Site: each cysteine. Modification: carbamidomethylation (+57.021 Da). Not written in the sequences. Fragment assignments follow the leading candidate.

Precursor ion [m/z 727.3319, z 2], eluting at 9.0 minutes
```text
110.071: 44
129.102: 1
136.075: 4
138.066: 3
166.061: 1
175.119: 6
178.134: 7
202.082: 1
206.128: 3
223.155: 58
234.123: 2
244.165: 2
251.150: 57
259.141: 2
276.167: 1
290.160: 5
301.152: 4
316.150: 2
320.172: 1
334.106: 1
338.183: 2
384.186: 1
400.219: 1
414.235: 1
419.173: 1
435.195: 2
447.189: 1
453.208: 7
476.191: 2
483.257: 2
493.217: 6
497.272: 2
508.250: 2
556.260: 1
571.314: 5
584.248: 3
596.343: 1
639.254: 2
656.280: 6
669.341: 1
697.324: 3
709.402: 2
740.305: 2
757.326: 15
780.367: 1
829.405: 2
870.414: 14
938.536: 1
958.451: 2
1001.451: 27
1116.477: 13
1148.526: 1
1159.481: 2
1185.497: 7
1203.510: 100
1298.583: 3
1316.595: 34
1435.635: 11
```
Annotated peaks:
110.071 immonium H
136.075 immonium Y
175.119 y1
223.155 a2
251.150 b2
259.141 y2-NH3
276.167 y2
316.150 LSD internal
320.172 b3-H2O
334.106 SDM internal
338.183 b3
419.173 y3-NH3
435.195 b4-H2O
447.189 LSDM internal
453.208 b4
476.191 y4-NH3
493.217 y4
584.248 b5
639.254 y5-NH3
656.280 y5
740.305 y6-NH3
757.326 y6
780.367 b7-H2O
870.414 y7
1001.451 y8
1116.477 y9
1185.497 y10-H2O
1203.510 y10
1298.583 y11-H2O
1316.595 y11
Sequences that fit:
- HLSDMLTYGCTR (99%)
Mods: only the fixed ones
Error: +0.2 ppm
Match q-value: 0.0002
Neutral mass: 1452.649 Da

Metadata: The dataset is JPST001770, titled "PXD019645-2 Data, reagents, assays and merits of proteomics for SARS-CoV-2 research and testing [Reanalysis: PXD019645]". Proteins were cut into peptides with trypsin. Instrument = Orbitrap Fusion Lumos.